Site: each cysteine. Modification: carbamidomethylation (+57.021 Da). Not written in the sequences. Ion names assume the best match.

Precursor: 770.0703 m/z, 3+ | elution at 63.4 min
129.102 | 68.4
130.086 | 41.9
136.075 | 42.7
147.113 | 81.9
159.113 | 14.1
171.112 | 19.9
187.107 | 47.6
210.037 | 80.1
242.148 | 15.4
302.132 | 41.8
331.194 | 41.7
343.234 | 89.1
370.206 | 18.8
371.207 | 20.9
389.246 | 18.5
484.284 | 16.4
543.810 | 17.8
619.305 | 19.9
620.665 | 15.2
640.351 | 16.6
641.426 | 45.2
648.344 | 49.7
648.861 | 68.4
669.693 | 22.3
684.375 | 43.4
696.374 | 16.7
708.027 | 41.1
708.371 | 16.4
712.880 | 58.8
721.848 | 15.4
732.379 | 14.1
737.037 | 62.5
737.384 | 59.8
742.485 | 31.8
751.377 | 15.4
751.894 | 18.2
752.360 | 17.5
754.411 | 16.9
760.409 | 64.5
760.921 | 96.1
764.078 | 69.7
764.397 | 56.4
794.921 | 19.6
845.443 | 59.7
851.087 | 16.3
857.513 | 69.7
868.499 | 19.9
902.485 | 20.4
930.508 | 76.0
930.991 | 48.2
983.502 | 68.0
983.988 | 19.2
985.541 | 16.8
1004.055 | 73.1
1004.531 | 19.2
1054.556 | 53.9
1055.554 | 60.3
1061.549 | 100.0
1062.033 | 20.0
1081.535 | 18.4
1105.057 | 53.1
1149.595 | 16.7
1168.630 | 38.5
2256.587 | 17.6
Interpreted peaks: 147.113 -> y1 +K | 343.234 -> y3 +PV | 641.426 -> y6 +GKL | 742.485 -> y7 +T | 857.513 -> y8 +D | 543.810 -> y10^2 +TQ | 794.921 -> y15^2 | 845.443 -> y16^2 +T | 930.508 -> y18^2 +GL | 1004.055 -> y19^2 +F | 669.693 -> y19^3 | 1061.549 -> y20^2 +D | 1105.057 -> y21^2 +S | 187.107 -> b2 +VS | 302.132 -> b3 +D | 619.305 -> b6 +FGL | 983.502 -> b19^2 | 1081.535 -> b21^2 +PV | 129.102 -> y1-H2O | 130.086 -> y1-NH3 | 484.284 -> y9-H2O^2 | 159.113 -> a2 | 764.078 -> parent-H2O^3 | 764.397 -> parent-NH3^3 | 171.112 -> int GL
Peptide: VSDFGLTKEASSTQDTGKLPVK 0.99
Mods: none
Formula: C100H166N26O36
Explained intensity: 48%
Bond coverage: 12 of 21
Protein: Tyrosine-protein kinase CSK (CSK, P41240)
Residues: 330-351
Protein's organism: Homo sapiens
Measured neutral mass: 2307.189 Da

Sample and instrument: Species of origin: Homo sapiens. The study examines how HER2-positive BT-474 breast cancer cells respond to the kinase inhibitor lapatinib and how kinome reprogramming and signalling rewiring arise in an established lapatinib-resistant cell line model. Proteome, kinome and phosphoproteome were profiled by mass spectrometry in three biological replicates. Conditions of this sample: material: cultured breast cancer cells. The digestion used trypsin. Peptide fragmentation: HCD.